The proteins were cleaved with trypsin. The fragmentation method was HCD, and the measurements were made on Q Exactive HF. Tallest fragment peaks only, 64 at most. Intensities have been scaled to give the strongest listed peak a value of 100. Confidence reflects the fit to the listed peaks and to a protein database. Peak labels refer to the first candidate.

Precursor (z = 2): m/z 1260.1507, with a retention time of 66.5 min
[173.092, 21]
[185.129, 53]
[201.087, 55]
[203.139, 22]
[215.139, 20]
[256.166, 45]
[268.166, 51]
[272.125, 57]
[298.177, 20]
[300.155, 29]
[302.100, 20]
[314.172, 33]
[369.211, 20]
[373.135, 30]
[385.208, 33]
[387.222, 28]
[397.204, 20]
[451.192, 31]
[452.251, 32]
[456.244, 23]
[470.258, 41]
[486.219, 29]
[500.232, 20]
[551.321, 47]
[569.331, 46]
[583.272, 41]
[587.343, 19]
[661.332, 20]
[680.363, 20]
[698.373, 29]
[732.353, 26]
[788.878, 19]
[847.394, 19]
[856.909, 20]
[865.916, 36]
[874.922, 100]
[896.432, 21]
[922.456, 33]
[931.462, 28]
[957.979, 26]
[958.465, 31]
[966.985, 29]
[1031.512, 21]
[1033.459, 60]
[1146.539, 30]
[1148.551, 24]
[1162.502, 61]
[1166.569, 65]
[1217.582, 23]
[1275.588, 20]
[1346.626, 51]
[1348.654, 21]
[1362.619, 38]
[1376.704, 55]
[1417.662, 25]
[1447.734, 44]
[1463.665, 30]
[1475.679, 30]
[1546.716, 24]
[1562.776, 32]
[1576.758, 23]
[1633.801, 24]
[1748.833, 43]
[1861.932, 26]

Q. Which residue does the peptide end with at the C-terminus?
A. L/I = leucine or isoleucine.

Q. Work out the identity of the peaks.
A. {"y2+": 203.139, "b2+": 173.092, "b4+": 387.222, "b6+": 587.343, "b11+": 1166.569, "b13+": 1376.704, "b14+": 1447.734, "b15+": 1562.776, "b16+": 1633.801, "b17+": 1748.833, "b17++": 874.922, "b18+": 1861.932, "b18++": 931.462, "b19++": 966.985, "b20++": 1031.512, "y2-H2O+": 185.129, "y3-H2O+": 256.166, "b3-H2O+": 268.166, "b4-H2O+": 369.211, "b5-H2O+": 470.258, "b6-H2O+": 569.331, "b7-H2O+": 698.373, "b11-H2O+": 1148.551, "b17-H2O++": 865.916, "b18-H2O++": 922.456, "b19-H2O++": 957.979, "internal AE": 201.087, "internal TL": 215.139, "internal AEA": 272.125, "internal IAD": 300.155, "internal DAD": 302.100, "internal LAE": 314.172, "internal ADAD": 373.135, "internal LAEA": 385.208, "internal EPHS": 451.192, "internal PIADAD": 583.272, "internal PHSEPI": 661.332}

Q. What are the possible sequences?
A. ATLTTVEPHSEPIADADLAEALAAL, probability 0.99

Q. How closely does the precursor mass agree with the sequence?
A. Computed m/z 1260.1474, giving +2.6 ppm error.

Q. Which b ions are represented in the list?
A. b2, b4, b6, b11, b13, b14, b15, b16, b17, b18, b19 and b20.

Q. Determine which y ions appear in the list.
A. y2.